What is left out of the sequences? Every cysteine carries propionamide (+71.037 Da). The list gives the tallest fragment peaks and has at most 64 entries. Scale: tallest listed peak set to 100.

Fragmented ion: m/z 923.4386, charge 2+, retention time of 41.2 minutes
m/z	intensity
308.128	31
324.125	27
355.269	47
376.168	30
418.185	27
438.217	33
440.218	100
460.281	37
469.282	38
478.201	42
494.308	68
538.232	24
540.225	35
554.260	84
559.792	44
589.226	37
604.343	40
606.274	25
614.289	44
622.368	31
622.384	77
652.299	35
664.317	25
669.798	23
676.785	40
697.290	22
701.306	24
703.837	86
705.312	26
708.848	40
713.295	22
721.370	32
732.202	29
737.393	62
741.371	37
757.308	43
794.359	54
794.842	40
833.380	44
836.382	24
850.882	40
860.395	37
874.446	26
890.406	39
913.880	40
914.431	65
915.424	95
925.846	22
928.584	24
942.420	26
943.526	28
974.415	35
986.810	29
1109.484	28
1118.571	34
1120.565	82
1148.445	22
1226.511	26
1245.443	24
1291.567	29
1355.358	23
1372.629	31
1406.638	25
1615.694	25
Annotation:
494.308 → y(4)
622.368 → y(5)
737.393 → y(6)
874.446 → y(7)
1118.571 → y(9)
559.792 → y(9)++
703.837 → y(11)++
440.218 → b(4)
554.260 → b(5)
1109.484 → b(9)
676.785 → b(11)++
914.431 → precursor-H2O++
478.201 → internal-HDQP
Call: PNLDNCPFHDQPHLK - 99%
Formula: C81H120N24O24S
Error: -0.1 ppm
Explained intensity: 29%
Protein match: Cystatin-C (CST3, P01034)
Protein positions: 104-118
Protein's organism: Homo sapiens
Termini: one end was not made by the enzyme
Order not shown by the fragments: P1-D4, P7-F8, P12-K15

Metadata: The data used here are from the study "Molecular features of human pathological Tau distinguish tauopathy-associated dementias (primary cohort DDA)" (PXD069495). Sample species: Homo sapiens. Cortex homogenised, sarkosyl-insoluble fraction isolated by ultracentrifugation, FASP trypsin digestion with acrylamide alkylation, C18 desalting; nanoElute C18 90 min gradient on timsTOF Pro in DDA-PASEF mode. The protease used was trypsin. Acquisition instrument: timsTOF Pro.